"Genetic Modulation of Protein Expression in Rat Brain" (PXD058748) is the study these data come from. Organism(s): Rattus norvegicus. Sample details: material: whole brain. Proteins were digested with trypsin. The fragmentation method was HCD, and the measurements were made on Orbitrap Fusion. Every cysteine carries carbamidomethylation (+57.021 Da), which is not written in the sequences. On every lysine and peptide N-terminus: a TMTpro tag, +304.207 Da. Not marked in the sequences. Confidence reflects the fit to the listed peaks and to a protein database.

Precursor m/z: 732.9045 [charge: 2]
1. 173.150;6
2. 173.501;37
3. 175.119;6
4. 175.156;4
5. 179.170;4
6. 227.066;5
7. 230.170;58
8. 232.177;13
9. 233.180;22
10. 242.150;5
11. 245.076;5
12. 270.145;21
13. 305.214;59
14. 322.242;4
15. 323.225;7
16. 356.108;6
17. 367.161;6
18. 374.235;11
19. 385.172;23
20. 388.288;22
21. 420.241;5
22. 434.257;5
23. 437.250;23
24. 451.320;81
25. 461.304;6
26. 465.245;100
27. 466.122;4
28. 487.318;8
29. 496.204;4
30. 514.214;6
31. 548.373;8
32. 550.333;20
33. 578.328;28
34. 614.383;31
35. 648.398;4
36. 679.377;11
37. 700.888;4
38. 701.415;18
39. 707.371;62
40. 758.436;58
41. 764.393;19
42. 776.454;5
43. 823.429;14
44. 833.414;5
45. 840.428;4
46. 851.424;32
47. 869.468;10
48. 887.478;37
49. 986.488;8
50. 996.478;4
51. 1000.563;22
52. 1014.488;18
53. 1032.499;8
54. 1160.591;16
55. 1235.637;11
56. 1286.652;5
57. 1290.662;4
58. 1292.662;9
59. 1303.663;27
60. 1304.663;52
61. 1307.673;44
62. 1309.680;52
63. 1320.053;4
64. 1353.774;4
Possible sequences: {"CIEGSYK": "99%"}
Modified residues: only the fixed ones
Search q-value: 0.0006
Source protein: Attractin (Atrn, Q99J86)
Organism: Rattus norvegicus
Neutral mass: 1463.794 Da
Stretches of unproven order: none
Ion assignments: 305.214 (cleaved tag), 437.250 (a1), 451.320 (y1), 465.245 (b1), 550.333 (a2), 578.328 (b2), 614.383 (y2), 679.377 (a3), 701.415 (y3), 707.371 (b3), 758.436 (y4), 764.393 (b4), 823.429 (a5), 833.414 (b5-H2O), 851.424 (b5), 869.468 (y5-H2O), 887.478 (y5), 986.488 (a6), 996.478 (b6-H2O), 1000.563 (y6), 1014.488 (b6)